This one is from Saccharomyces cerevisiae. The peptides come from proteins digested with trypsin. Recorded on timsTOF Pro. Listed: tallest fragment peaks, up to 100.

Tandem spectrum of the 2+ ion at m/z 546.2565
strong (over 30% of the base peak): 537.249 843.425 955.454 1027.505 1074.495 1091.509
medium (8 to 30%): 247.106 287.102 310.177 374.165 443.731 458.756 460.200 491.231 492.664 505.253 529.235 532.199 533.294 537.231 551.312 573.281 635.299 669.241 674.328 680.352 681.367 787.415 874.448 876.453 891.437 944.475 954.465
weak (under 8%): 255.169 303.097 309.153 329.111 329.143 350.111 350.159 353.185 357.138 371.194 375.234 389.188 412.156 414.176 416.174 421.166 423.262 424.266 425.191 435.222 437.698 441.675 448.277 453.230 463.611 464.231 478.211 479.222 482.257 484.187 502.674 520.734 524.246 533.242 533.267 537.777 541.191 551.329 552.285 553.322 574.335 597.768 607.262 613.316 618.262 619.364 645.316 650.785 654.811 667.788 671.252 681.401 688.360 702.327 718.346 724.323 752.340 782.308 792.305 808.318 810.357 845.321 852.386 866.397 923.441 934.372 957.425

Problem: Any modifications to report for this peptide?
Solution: Yes, the peptide is modified: oxidation on M1.

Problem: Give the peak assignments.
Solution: 310.177 -> y2, 423.262 -> y3, 551.312 -> y4, 680.352 -> y5, 843.425 -> y6, 944.475 -> y7, 412.156 -> b3, 541.191 -> b4, 464.231 -> y7-NH3 2+, 718.346 -> b6-CH4SO, 537.249 -> p-H2O 2+, 1091.509 -> p

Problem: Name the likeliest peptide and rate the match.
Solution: M(+15.99)TYEQLYK (prob. 99%)

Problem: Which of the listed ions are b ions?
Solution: b3 and b4.

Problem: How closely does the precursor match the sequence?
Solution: Compared with the calculated m/z (546.2575), the error amounts to -1.9 ppm.

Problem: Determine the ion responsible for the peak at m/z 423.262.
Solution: m/z 423.262 is assigned as y3, that is, the last 3 residues (LYK), charge 1+.